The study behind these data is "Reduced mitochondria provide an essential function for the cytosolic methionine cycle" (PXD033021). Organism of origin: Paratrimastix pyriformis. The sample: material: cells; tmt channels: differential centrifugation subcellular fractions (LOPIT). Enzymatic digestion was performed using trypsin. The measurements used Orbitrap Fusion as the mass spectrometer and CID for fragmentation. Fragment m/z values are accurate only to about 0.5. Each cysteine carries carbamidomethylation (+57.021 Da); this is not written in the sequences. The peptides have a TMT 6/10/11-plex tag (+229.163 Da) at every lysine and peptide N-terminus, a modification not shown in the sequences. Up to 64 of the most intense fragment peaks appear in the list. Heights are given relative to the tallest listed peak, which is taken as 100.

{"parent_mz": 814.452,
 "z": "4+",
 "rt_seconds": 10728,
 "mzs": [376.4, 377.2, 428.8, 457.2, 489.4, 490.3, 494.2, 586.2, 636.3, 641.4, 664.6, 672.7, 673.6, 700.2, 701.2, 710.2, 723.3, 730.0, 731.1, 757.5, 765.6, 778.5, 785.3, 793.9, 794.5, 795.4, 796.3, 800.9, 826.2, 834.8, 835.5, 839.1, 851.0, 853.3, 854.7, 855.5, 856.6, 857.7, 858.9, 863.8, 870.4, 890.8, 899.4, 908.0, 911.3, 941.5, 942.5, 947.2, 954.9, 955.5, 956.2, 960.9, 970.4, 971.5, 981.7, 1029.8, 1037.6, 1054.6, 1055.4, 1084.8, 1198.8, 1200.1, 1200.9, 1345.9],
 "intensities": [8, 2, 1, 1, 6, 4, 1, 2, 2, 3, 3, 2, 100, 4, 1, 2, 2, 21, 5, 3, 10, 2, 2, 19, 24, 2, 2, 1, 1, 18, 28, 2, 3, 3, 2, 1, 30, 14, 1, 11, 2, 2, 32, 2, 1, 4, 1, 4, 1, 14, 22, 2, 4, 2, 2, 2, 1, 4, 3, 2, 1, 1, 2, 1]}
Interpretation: FIGPLVPMLDENLGALPPAVEESM[Oxidation]LK (very strong)
Mods: oxidation on M24
Monoisotopic mass: 3253.7748 Da
Share of listed intensity explained: 62%
Bond coverage: 9 of 25
Protein: Ubiquitinconjugating enzyme subfamily protein (PAPYR_6789, A0ABQ8UK41)
Protein positions: 458-483
Observed mass: 3253.779 Da
Fragment matches:
y10++ 673.6
b15++ 899.4
b6 856.6
y11++ 730.0
y13++ 793.9
b13++ 834.8
b16++ 955.5
b6 iso1 857.7
b14++ 863.8
y12++ 765.6
y1 376.4
y2 489.4
b5 757.5
b8 1084.8